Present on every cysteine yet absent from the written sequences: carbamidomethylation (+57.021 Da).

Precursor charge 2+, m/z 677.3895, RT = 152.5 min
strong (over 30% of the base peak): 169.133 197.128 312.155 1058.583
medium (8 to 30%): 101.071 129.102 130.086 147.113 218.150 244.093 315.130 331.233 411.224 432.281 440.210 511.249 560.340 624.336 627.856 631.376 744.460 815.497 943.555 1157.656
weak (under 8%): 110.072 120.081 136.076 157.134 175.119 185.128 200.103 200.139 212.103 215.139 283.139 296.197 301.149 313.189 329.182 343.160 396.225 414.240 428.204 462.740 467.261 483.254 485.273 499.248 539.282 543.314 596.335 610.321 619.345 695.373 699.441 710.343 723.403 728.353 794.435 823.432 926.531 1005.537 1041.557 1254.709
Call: VPVDQALAQTLAK
Posterior probability: 99%
Modifications: none | Chemical formula: C60H104N16O19 | Error: -1.4 ppm | Share of listed intensity explained: 89% | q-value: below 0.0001 | From protein: Proline--tRNA ligase (proS, Q7WFN9) | Protein positions: 560-572 | Measured neutral mass: 1352.764 Da | Order not shown by the fragments: none
Fragment annotation: 101.071 (immonium Q), 129.102 (y1-H2O), 130.086 (y1-NH3), 147.113 (y1), 157.134 (int. AL-CO), 169.133 (a2), 185.128 (int. AL), 197.128 (b2), 200.103 (int. QA), 200.139 (y2-H2O), 215.139 (int. TL), 218.150 (y2), 244.093 (int. DQ), 283.139 (int. AQT-H2O), 296.197 (b3), 301.149 (int. AQT), 312.155 (int. PVD), 313.189 (int. QAL), 315.130 (int. DQA), 331.233 (y3), 343.160 (int. VDQ), 411.224 (b4), 432.281 (y4), 440.210 (int. PVDQ), 511.249 (int. PVDQA), 539.282 (b5), 543.314 (y5-NH3), 560.340 (y5), 610.321 (b6), 619.345 (y12-NH3^2+), 624.336 (int. PVDQAL), 627.856 (y12^2+), 631.376 (y6), 723.403 (b7), 744.460 (y7), 794.435 (b8), 815.497 (y8), 926.531 (y9-NH3), 943.555 (y9), 1005.537 (b10-H2O), 1041.557 (y10-NH3), 1058.583 (y10), 1157.656 (y11), 1254.709 (y12)

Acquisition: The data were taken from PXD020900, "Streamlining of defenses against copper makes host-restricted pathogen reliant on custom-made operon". The sample comes from Bordetella bronchiseptica. The sample: material: cells; medium: Stainer-Scholte medium. Digest: trypsin. The mass spectrometer was Q Exactive.